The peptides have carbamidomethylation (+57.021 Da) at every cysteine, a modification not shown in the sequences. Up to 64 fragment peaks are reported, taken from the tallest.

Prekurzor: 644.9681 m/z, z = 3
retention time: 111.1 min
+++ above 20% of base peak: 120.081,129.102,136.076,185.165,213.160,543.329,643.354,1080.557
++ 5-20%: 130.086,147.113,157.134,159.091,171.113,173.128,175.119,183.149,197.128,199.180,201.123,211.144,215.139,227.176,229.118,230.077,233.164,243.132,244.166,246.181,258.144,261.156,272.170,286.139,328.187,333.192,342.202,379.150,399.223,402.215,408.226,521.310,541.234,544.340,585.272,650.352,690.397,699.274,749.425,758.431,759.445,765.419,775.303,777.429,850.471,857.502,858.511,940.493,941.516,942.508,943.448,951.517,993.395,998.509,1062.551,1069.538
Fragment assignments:
* 120.081 = immonium F
* 129.102 = y1-H2O
* 130.086 = y1-NH3
* 136.076 = immonium Y
* 147.113 = y1
* 159.091 = immonium W
* 272.170 = y4++
* 333.192 = y2
* 541.234 = b5-H2O
* 543.329 = y4
* 690.397 = y5
* 775.303 = b7-H2O
* 777.429 = y6
* 940.493 = y7
* 993.395 = b9
* 1069.538 = y8
Best hit: ETDRGM[Oxidation]SAEYSFPIWK, fairly confident
Modifications: oxidation on M6
Molecular formula: C86H125N21O28S
Monoisotopic mass: 1931.8724 Da
Explained intensity: 28%
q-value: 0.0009
From protein: Sorting and assembly machinery component 50 homolog (SAMM50, Q9Y512)
Neutral mass: 1931.882 Da

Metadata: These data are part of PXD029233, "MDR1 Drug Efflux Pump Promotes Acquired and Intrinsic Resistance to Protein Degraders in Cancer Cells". Taxonomy: Homo sapiens. The study asks how cancer cells acquire resistance to PROTAC protein degraders. Total proteomes of degrader-resistant cancer cell lines, such as MZ1-resistant SUM159 cells, were compared with parental cells to identify resistance mechanisms, which pointed to the drug efflux pump MDR1. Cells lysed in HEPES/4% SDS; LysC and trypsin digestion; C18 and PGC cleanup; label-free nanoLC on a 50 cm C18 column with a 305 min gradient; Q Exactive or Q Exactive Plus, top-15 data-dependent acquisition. Cleaved with trypsin. How were the ions fragmented? By HCD.